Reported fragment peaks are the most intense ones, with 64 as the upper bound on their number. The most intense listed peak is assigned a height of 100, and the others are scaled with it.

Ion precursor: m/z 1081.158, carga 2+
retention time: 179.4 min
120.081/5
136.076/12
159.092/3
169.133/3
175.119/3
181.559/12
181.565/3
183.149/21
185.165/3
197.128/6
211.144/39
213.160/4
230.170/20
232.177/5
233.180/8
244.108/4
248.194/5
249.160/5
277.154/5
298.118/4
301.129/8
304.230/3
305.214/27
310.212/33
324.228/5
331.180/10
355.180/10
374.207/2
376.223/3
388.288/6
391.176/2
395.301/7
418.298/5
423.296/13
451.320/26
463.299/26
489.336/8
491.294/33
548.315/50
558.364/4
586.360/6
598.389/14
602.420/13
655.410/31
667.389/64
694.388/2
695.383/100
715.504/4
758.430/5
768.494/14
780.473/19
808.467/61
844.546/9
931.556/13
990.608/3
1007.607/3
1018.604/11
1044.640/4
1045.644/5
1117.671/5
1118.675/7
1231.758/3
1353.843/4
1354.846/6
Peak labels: 120.081 F immonium; 136.076 Y immonium; 159.092 W immonium; 183.149 internal IP-CO; 185.165 internal LV-CO; 211.144 internal IP; 213.160 internal LV; 249.160 internal IY-CO; 277.154 internal IY; 305.214 intact tag; 310.212 internal PLV; 324.228 internal IPL; 376.223 internal VIY; 423.296 internal IPLV; 451.320 y1; 463.299 a1; 491.294 b1; 548.315 b2; 586.360 internal PLVIY; 598.389 y2; 655.410 y3; 667.389 a3; 695.383 b3; 768.494 y4; 780.473 a4; 808.467 b4; 931.556 y5; 990.608 a6; 1018.604 b6; 1044.640 y6; 1117.671 b7; 1353.843 y9; 1354.846 y9 M+1
Candidates, best first:
* (tmtpro)-WGFIPLVIYLGFK(tmtpro), 99%
Mods: a TMTpro tag on the N-terminus and a TMTpro tag on K13
Calculated mass: 2160.2997 Da
Intensity explained: 78%
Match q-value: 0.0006

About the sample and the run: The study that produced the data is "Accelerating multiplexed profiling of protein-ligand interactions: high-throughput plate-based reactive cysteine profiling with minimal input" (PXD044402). Source species: Homo sapiens. Sample details: strain: HEK293T; material: cell lysate; extract: DBIA-labelled cysteine peptides, streptavidin enrichment. The proteins had been digested by trypsin. Note that the data were acquired on Orbitrap Eclipse with HCD fragmentation.